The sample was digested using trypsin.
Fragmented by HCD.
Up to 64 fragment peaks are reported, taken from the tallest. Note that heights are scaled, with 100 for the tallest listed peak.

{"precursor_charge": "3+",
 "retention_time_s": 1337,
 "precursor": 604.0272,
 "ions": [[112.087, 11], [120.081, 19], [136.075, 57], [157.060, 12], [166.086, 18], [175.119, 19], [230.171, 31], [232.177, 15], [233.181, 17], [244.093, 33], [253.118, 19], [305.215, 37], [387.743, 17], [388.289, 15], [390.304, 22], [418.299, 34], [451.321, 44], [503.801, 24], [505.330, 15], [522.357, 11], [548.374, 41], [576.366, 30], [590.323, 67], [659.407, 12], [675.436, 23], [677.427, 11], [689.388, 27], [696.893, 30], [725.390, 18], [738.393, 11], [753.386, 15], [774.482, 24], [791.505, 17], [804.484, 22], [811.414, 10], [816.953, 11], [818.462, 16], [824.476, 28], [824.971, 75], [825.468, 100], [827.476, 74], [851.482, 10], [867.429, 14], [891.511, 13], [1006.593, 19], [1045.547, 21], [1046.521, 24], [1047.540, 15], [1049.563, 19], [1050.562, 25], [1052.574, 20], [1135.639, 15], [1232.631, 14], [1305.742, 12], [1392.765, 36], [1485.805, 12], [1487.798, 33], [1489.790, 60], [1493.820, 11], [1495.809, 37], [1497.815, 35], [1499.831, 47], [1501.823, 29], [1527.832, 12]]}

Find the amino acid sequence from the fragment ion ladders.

Charge 3+ and m/z 604.0272 put the neutral mass of the precursor at 1809.060 Da.

For the y series, read from the C-terminus and start from water plus a proton (19.018):
y1 451.321: +432.303 = K(+304.21)
y ion 791.505: +340.184 = a gap, not read here
y ion 1006.593: +215.088 = perhaps N + T, or Q + S (order unknown)
y ion 1135.639: +129.046 = E
y ion 1305.742: +170.103 = perhaps A + V, or G + L/I (order unknown)
y ion 1392.765: +87.023 = S
How far from the last y ion to MH+? 417.30 = L/I with the terminal +304.21

b series, read from the N-terminus, starting from a proton (1.007):
b1 418.299: +417.292 = L/I with the terminal +304.21
b2 505.330: +87.031 = S
b3 576.366: +71.036 = A
b4 675.436: +99.070 = V
b5 804.484: +129.048 = E
b6 891.511: +87.027 = S

b 891.511 plus y 791.505 differs from the neutral mass plus two protons by 128.06 = Q

Together the steps give (+304.21)-LSAVESQ[gap 340.184]K(+304.21), with each open stretch written as its mass. L is written for L/I.

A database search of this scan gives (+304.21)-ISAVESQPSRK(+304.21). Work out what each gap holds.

340.184: PSR, 340.186 by calculation
Whole peptide: calculated 1809.061 Da, measured 1809.060.

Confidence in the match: almost certain, 99%
Explained peaks: 451.321 (y(1)), 791.505 (y(4)), 1006.593 (y(6)), 503.801 (y(6)^2), 1135.639 (y(7)), 1305.742 (y(9)), 1392.765 (y(10)), 696.893 (y(10)^2), 418.299 (b(1)), 505.330 (b(2)), 576.366 (b(3)), 675.436 (b(4)), 804.484 (b(5)), 891.511 (b(6)), 677.427 (y(3)-NH3), 774.482 (y(4)-NH3), 387.743 (y(4)-NH3^2), 390.304 (a(1)), 548.374 (a(3)), 112.087 (immonium R-NH3), 305.215 (intact tag)